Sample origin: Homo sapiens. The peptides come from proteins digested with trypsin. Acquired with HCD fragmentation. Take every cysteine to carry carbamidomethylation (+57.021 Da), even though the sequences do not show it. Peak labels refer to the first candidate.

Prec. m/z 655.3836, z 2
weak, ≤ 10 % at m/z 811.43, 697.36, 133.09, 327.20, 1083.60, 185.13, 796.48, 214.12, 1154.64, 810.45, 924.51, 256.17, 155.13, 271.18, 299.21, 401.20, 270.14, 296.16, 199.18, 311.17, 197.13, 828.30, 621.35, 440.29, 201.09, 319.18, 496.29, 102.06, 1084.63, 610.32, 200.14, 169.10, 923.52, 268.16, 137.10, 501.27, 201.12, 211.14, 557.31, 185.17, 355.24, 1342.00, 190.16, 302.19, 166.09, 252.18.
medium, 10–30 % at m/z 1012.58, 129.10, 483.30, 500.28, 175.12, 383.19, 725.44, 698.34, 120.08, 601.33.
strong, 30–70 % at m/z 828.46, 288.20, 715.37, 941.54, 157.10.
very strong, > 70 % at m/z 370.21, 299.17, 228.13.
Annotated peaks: 175.12 [y1+], 185.13 [AI internal], 200.14 [LN-CO internal], 214.12 [AAA internal], 228.13 [LN internal], 256.17 [AAI internal], 271.18 [y2-NH3+], 288.20 [y2+], 327.20 [AAAI internal], 500.28 [y4+], 601.33 [y5+], 697.36 [y6-H2O+], 698.34 [y6-NH3+], 715.37 [y6+], 810.45 [y7-H2O+], 811.43 [y7-NH3+], 828.46 [y7+], 924.51 [y8-NH3+], 941.54 [y8+], 1012.58 [y9+]
Best candidate: [+42.0106]-IAAAILNTPDLR - 90%
Modified residues: acetylation on the N-terminus
Formula: C58H100N16O18
Calculated monoisotopic mass: 1308.7402 Da
Protein: Aspartate aminotransferase, mitochondrial (GOT2, P00505)
Protein's organism: Homo sapiens